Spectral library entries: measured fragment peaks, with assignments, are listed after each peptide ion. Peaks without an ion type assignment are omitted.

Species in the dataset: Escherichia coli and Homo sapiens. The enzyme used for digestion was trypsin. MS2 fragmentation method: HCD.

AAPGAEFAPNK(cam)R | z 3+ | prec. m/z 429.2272
| 101.0716 | 82 | [int(GA-CO)]
| 102.0554 | 132 | [imm. E]
| 115.0872 | 458 | [a2]
| 120.0812 | 533 | [imm. F]
| 127.0867 | 93 | [int(PG-CO)]
| 129.0663 | 175 | [int(GA)]
| 143.0820 | 115 | [b2]
| 155.0815 | 479 | [int(PG)]
| 175.1199 | 311 | [y1]
| 201.0873 | 115 | [int(AE)]
| 226.1189 | 351 | [int(APG)]
| 258.1093 | 139 | [int(GAE)]
| 286.1688 | 336 | [y4 2+]
| 355.1606 | 355 | [int(PGAE)]
| 360.2364 | 92 | [y2]
| 457.2568 | 55 | [y3-NH3]
| 474.2790 | 183 | [y3]
| 502.2304 | 218 | [int(PGAEF)]
| 554.3055 | 71 | [y4-NH3]
| 571.3319 | 1000 | [y4]
| 642.3676 | 195 | [y5]
| 789.4340 | 151 | [y6]
| 1046.5349 | 109 | [y9]
Confidence in the match: probable, 90%